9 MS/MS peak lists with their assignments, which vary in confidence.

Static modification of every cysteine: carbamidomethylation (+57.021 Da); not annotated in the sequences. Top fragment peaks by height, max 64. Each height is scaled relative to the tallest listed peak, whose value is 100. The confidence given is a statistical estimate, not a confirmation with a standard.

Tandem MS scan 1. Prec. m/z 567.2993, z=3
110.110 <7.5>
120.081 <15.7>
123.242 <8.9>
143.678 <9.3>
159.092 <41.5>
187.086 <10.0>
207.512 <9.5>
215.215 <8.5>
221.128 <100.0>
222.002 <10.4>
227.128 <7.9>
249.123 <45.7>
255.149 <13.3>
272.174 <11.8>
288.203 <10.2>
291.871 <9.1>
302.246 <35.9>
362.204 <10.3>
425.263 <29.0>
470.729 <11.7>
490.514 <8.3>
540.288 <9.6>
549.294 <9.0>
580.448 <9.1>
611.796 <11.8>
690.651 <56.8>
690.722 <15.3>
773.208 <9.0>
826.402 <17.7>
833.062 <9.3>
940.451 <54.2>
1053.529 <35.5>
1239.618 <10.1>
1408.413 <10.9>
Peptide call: TFLVWINE(+14.02)E(+14.02)DHLR 0.85
Explained peaks:
288.203	y2 +LR
425.263	y3 +H
540.288	y4 +D
826.402	y6 +E(+14.02)E(+14.02)
940.451	y7 +N
470.729	y7 2+
1053.529	y8 +I
1239.618	y9 +W
249.123	b2 +TF
362.204	b3 +L
611.796	y9-NH3 2+
221.128	a2
120.081	Imm-F
159.092	Imm-W

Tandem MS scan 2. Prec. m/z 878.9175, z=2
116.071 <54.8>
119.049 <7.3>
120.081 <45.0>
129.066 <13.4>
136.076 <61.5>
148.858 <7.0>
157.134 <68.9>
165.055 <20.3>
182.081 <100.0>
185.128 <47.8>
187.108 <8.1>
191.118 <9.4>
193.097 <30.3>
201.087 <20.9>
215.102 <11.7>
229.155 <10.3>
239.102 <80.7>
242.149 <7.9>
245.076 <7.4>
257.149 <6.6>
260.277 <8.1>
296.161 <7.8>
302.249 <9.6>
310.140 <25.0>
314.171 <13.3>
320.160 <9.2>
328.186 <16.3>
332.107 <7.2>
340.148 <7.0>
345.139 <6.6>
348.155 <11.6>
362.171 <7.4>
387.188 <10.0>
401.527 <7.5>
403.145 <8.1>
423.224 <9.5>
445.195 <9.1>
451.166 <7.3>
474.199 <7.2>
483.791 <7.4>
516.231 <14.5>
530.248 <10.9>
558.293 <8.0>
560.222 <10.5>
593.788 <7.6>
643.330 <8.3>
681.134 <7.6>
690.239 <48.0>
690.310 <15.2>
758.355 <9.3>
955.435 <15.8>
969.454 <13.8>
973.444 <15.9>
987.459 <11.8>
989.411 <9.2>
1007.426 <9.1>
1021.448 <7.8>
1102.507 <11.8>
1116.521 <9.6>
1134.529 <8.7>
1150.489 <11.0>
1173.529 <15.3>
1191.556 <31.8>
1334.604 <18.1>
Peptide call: AISDE(+14.02)LDQTFAELAGY 0.75
Explained peaks:
182.081	y1 +Y
239.102	y2 +G
310.140	y3 +A
423.224	y4 +L
185.128	b2 +AI
387.188	b4 +SD
530.248	b5 +E(+14.02)
643.330	b6 +L
758.355	b7 +D
987.459	b9 +QT
1134.529	b10 +F
1334.604	b12 +AE
969.454	b9-H2O
1116.521	b10-H2O
157.134	a2
129.066	AG internal
201.087	AE internal
229.155	E(+14.02)L-CO internal
242.149	LAG internal
257.149	E(+14.02)L internal
296.161	AEL-H2O internal
314.171	AEL internal
320.160	TFA internal
345.139	DQT internal
348.155	FAE internal
120.081	Imm-F
136.076	Imm-Y

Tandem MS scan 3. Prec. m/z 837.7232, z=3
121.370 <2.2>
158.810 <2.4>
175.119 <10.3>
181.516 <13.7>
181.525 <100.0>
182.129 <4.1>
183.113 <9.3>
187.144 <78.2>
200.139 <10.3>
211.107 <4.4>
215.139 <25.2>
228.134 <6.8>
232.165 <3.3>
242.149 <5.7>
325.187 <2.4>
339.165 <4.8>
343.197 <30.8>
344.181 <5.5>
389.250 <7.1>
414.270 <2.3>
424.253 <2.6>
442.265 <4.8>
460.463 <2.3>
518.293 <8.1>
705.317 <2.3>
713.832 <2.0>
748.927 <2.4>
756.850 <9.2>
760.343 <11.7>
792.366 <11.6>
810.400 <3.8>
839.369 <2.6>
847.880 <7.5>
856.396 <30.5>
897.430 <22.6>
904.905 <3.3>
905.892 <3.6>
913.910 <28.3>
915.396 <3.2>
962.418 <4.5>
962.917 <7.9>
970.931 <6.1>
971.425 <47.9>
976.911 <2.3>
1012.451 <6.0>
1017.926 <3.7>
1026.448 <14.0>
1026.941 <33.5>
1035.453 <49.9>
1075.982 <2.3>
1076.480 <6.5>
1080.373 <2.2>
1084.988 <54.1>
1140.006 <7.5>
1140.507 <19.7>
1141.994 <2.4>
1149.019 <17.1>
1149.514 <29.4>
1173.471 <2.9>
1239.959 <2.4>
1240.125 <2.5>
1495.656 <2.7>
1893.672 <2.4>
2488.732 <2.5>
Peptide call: TLQVQN(+0.98)DQASQREDSYEETIR 0.90; else TLQVQ(+0.98)NDQASQREDSYEETIR 0.10
Localization is not certain.
Explained peaks, assuming the first:
175.119	y1 +R
389.250	y3 +TI
518.293	y4 +E
810.400	y6 +YE
897.430	y7 +S
1012.451	y8 +D
756.850	y12 2+
792.366	y13 2+ +A
856.396	y14 2+ +Q
913.910	y15 2+ +D
971.425	y16 2+ +N(+0.98)
1035.453	y17 2+ +Q
1084.988	y18 2+ +V
1149.019	y19 2+ +Q
215.139	b2 +TL
343.197	b3 +Q
442.265	b4 +V
1495.656	y12-NH3
847.880	y14-NH3 2+
904.905	y15-H2O 2+
962.418	y16-H2O 2+
962.917	y16-NH3 2+
1026.448	y17-H2O 2+
1026.941	y17-NH3 2+
1075.982	y18-H2O 2+
1076.480	y18-NH3 2+
1140.006	y19-H2O 2+
1140.507	y19-NH3 2+
325.187	b3-H2O
424.253	b4-H2O
187.144	a2
414.270	a4
200.139	QV-CO internal
228.134	QV internal
242.149	LQ internal
344.181	ETI internal
1149.514	y19 2+ isotope

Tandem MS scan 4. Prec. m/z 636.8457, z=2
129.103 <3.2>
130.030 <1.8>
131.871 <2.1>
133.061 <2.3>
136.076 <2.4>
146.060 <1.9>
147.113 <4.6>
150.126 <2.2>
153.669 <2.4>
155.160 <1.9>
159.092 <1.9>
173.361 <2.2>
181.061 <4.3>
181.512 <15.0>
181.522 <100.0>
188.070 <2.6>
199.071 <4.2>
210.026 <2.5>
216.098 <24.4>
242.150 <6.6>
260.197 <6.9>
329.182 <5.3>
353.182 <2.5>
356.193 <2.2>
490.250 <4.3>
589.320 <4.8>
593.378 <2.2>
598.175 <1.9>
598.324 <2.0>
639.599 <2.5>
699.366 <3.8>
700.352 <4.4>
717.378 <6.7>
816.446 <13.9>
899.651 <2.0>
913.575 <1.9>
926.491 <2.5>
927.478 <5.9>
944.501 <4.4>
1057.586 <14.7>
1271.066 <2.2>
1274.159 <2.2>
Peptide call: SQLQVQVDDLK 0.99
Explained peaks:
147.113	y1 +K
260.197	y2 +L
490.250	y4 +DD
589.320	y5 +V
717.378	y6 +Q
816.446	y7 +V
944.501	y8 +Q
1057.586	y9 +L
216.098	b2 +SQ
329.182	b3 +L
129.103	y1-H2O
699.366	y6-H2O
700.352	y6-NH3
926.491	y8-H2O
927.478	y8-NH3
199.071	b2-NH3
356.193	QVQ internal

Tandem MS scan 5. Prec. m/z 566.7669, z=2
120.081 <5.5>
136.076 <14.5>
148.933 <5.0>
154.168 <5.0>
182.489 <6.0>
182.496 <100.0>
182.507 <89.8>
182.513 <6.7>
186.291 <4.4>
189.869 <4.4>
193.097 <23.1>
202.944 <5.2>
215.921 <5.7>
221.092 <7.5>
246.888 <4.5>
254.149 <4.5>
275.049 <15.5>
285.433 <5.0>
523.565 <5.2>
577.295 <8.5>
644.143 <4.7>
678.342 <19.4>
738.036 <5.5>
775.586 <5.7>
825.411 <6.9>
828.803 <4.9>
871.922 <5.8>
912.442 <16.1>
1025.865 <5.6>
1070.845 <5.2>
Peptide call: GYSFTTTAER 0.85
Explained peaks:
577.295	y5
678.342	y6 +T
825.411	y7 +F
912.442	y8 +S
221.092	b2 +GY
193.097	a2
120.081	Imm-F
136.076	Imm-Y

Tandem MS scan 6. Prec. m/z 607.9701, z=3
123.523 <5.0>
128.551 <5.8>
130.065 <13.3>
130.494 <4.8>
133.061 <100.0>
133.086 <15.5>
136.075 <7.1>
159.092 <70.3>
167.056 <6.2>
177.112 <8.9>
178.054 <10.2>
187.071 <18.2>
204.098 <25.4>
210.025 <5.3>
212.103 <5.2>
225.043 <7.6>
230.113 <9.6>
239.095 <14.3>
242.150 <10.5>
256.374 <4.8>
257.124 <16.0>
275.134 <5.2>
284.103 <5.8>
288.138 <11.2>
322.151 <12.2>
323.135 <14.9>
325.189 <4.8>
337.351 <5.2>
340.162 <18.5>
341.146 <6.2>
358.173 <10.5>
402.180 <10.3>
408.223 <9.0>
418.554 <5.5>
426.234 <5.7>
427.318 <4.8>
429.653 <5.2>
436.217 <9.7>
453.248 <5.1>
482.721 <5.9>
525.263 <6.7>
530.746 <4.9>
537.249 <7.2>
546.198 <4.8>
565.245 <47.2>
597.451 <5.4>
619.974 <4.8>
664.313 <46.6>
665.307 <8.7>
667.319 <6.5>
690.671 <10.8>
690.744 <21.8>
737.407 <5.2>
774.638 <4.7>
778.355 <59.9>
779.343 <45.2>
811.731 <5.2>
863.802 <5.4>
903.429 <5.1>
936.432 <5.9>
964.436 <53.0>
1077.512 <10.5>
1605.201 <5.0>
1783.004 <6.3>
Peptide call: (+28.03)-VCNYVNWIQQTIAAN 0.90
Explained peaks:
133.061	y1 +N
204.098	y2 +A
275.134	y3 +A
288.138	b2 +(+28.03)-VC
402.180	b3 +N
565.245	b4 +Y
664.313	b5 +V
778.355	b6 +N
964.436	b7 +W
1077.512	b8 +I
187.071	y2-NH3
257.124	y3-H2O
537.249	a4
212.103	QT-H2O internal
230.113	QT internal
242.150	IQ internal
340.162	QQT-H2O internal
358.173	QQT internal
136.075	Imm-Y
159.092	Imm-W

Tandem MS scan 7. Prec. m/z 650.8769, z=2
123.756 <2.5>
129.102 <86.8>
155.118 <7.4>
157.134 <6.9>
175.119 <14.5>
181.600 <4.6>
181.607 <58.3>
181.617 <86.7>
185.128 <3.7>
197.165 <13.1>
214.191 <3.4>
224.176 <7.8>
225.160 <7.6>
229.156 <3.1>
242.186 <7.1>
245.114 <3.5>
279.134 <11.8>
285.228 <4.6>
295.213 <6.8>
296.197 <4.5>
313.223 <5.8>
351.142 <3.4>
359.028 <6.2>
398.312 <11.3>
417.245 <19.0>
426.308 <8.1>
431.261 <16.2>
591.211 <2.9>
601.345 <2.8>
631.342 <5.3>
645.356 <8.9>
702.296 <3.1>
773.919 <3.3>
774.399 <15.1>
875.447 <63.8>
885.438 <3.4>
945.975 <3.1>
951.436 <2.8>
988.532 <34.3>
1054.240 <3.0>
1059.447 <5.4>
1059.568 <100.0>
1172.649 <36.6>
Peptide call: unassigned

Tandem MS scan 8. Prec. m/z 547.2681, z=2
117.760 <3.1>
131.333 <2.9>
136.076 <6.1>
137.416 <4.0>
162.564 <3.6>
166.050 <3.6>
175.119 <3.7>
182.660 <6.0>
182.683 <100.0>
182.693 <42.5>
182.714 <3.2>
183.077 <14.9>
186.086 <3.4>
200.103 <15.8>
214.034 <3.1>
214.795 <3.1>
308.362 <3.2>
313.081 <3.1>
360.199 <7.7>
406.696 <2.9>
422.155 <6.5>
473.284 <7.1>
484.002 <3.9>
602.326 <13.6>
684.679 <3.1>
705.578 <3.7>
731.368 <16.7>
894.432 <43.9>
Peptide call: no reliable match

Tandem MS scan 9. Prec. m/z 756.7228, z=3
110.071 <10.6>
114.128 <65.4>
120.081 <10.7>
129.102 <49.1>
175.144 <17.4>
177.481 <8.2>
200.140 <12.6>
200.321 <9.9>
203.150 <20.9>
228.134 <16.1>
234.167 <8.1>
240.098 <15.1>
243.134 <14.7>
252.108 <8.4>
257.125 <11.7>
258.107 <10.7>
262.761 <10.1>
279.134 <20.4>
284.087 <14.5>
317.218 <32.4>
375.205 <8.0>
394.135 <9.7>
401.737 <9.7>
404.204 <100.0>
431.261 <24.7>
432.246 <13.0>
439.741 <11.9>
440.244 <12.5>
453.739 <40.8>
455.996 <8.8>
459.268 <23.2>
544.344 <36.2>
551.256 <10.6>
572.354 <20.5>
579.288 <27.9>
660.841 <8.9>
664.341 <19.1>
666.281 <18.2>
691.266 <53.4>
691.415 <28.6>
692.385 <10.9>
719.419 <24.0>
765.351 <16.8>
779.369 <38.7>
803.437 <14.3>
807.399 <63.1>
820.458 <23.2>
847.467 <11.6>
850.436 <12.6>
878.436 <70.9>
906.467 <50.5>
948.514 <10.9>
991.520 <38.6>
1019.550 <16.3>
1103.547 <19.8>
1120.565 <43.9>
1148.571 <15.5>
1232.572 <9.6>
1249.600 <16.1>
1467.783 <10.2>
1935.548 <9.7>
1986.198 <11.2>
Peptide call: MSHHTIVGPNTRMSHHKIGK 0.30
Explained peaks:
317.218	y3 +IGK
719.419	y6 +HHK
129.102	y1-H2O
948.514	y17-NH3 2+
579.288	b11-H2O 2+
110.071	Imm-H

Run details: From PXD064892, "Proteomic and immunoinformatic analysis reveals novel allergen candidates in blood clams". Lyophilized clam soft tissue; 2D gel spots excised, Coomassie stained, in-gel trypsin digested, C18 StageTip desalted; nanoLC (EASY-nLC 1000, C18) coupled to Q Exactive HF MS/MS. In-solution S-Trap digests run on Orbitrap Exploris 240. Peptides were produced with trypsin as the protease. Spectrometer: Orbitrap Exploris 240.